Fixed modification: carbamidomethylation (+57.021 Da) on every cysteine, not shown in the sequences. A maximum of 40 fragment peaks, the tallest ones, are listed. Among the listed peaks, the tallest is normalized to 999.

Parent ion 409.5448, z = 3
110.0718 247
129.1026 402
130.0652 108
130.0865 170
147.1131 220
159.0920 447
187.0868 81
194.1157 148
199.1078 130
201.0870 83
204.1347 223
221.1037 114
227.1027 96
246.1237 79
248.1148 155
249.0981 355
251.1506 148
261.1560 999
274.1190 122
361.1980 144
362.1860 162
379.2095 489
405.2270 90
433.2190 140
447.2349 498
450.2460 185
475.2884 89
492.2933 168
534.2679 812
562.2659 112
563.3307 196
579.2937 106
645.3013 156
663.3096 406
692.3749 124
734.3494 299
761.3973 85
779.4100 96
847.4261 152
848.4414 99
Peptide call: LQHLAESWGGK with an M+1 precursor (high, 90%)
Elemental formula: C55H84N16O16
Calculated mass: 1224.6251 Da
Species: Homo sapiens
Observed mass: 1225.613 Da (M+1 peak)
Fragment matches: y1 +K 147.1131, y2 +G 204.1347, y3 +G 261.1560, y4 +W 447.2349, y5 +S 534.2679, y6 +E 663.3096, y7 +A 734.3494, y8 +L 847.4261, b3 +LQH 379.2095, b4 +L 492.2933, b5 +A 563.3307, b6 +E 692.3749, b7 +S 779.4100, y1-H2O 129.1026, y1-NH3 130.0865, y6-H2O 645.3013, b3-H2O 361.1980, b3-NH3 362.1860, b7-H2O 761.3973, internal AE 201.0870, internal SW-CO 246.1237, internal HL 251.1506, internal SW 274.1190, internal QHLA 450.2460, immonium H 110.0718, immonium W 159.0920

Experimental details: This one is from Homo sapiens. The enzyme used for digestion was trypsin. Method used for fragmentation: HCD.